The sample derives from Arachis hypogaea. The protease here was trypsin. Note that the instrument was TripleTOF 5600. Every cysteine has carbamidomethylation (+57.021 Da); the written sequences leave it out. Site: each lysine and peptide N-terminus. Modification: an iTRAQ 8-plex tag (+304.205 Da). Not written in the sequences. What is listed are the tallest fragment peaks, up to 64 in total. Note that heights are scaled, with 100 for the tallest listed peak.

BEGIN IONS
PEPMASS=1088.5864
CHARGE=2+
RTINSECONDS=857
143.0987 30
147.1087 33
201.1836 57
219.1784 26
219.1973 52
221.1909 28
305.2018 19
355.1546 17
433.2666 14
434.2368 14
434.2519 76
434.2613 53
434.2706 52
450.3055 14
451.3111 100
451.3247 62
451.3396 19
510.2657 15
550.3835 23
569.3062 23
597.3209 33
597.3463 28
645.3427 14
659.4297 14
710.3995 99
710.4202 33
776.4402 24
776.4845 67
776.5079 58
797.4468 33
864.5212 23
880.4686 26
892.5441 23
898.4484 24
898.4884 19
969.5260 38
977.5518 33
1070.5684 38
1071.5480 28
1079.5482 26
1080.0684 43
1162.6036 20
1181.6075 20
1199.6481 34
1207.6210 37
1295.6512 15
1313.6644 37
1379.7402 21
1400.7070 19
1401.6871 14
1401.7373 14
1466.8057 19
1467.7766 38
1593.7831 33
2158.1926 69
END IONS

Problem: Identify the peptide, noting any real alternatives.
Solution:
* EYISTATENSPEVK 99%

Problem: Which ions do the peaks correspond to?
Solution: b1 (434.2519), y1 (451.3247), y2 (550.3835), b2 (597.3209), b3 (710.3995), y4 (776.4845), b4 (797.4468), b5-H2O (880.4686), b5 (898.4884), b6 (969.5260), y6 (977.5518), b7 (1070.5684), parent-NH3^2 (1080.0684), b8-H2O (1181.6075), b9-H2O (1295.6512), b9 (1313.6644), y10 (1379.7402), b10 (1400.7070)